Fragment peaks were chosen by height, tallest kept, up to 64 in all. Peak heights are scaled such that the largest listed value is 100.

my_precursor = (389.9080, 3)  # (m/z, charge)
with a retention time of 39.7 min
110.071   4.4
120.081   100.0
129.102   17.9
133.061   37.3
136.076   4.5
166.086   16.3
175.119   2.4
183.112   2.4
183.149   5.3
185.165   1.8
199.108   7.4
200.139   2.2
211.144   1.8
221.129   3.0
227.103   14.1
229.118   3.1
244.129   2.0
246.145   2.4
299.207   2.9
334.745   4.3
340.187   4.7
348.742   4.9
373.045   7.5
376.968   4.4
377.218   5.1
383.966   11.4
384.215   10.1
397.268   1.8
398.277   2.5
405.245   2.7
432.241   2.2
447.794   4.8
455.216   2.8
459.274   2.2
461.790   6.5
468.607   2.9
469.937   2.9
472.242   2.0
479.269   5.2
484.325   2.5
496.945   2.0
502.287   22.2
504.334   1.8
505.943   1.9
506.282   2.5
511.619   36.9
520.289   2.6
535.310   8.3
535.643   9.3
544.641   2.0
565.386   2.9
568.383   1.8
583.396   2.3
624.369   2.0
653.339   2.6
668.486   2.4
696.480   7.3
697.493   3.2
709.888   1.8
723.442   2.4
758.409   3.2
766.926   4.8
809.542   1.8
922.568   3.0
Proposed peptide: KAVGKVIPELN (confidence 50%) / KAVGKVLPELN (confidence 50%)
The sequence fits with Ile and with Leu.
Assignments for the first candidate: 133.061 (y1), 183.112 (b2-NH3), 200.139 (b2), 229.118 (y2-NH3), 246.145 (y2), 299.207 (b3), 348.742 (b7^2+), 397.268 (b8^2+), 455.216 (y4-NH3), 461.790 (b9^2+), 472.242 (y4), 484.325 (b5), 565.386 (b6-H2O), 583.396 (b6), 668.486 (a7), 696.480 (b7), 922.568 (b9)

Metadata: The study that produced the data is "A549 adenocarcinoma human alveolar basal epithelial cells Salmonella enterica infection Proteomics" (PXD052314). Species in the dataset: Escherichia coli and Homo sapiens. The samples were not digested with a protease. Recorded with HCD fragmentation (instrument: Orbitrap Exploris 480).